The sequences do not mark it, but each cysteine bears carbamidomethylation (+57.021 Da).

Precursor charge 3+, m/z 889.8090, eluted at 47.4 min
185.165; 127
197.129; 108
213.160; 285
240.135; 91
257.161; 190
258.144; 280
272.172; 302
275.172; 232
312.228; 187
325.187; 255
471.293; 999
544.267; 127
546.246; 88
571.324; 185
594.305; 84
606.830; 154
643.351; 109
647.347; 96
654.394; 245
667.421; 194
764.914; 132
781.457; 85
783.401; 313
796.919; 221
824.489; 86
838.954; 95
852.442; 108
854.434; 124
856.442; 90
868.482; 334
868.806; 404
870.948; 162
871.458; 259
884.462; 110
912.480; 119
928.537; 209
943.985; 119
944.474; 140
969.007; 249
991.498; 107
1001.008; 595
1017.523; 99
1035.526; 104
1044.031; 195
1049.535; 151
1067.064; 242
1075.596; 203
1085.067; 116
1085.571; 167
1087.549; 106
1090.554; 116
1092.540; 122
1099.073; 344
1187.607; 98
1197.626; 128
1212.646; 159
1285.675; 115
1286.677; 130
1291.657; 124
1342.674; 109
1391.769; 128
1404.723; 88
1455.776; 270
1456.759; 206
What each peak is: 471.29 y4, 1001.01 b18++, 1099.07 b20++, 868.48 precursor-CH4SO+++, 258.14 y2-NH3, 1455.78 b14, 325.19 b4-CH4SO, 275.17 y2, 796.92 b15++, 928.54 y8, 1075.60 y9, 667.42 y6, 257.16 y2-H2O, 1212.65 y10, 606.83 y10++, 1049.54 b19++, 1286.68 b12 M+1, 1391.77 b14-CH4SO, 544.27 b10++, 943.99 b17++, 1090.55 b20-NH3++, 1285.68 b12, 1342.67 b13, 546.25 HFFN internal, 781.46 y7
Proposed sequence: LGM[Oxidation]ATSRPEQVVGIHFFNPVPVQK - 90%
Modifications: oxidation on M3 | Molecular formula: C121H191N33O33S | Calculated mass: 2666.4003 Da | Cleavages seen: 11 of 23 | Protein match: 3-hydroxybutyryl-CoA dehydrogenase (Beta-hydroxybutyryl-CoA dehydrogenase) (BHBD) (FRAAL1983, Q0RPA0) | Residues: 160-183 | Precursor neutral mass: 2666.405 Da | Stretches of unproven order: L1-Q10, P21-V22, Q23-K24
Probable second peptide in the scan: VLVVGNPANTNALIAQTHAPDVPAER/3 at m/z 889.81, with 213.16 b2, 312.23 b3, 571.32 y5, 783.40 y7, 854.43 y8, 991.50 y9, 1404.72 y13

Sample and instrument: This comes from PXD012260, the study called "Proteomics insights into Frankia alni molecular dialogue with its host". The sample is from Frankia alni ACN14a. Sample conditions: strain: ACN14a. The digest was prepared with trypsin. Source instrument: Q Exactive.